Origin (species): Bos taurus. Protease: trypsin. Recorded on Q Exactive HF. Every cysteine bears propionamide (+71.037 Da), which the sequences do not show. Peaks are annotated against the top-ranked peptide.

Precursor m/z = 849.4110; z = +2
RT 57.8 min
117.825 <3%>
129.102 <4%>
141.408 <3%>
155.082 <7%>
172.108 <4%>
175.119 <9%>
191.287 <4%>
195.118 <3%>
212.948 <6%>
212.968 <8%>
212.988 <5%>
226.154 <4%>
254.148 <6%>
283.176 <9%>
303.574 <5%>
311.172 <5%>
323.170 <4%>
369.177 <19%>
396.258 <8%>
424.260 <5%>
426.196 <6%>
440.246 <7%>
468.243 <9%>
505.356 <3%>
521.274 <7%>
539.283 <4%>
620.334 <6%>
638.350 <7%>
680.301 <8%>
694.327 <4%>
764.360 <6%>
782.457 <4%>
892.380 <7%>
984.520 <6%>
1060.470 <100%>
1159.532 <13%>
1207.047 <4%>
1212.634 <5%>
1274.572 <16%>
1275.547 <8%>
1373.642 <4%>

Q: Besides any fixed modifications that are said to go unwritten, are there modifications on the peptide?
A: Nope.

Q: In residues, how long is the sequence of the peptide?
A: Residue count: 17.

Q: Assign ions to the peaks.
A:
1060.470: y10
369.177: internal PGVD
1274.572: y12
1159.532: y11
175.119: y1
468.243: internal PGVDV
680.301: y6
396.258: a5
638.350: b7
892.380: y8
155.082: internal GP
521.274: b6-18
764.360: y15^2+
254.148: internal PGV
620.334: b7-18
311.172: internal GPGV
424.260: b5
1373.642: y13
539.283: b6

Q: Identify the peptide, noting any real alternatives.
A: IGPGVDVPAPDMSTGER [near certain]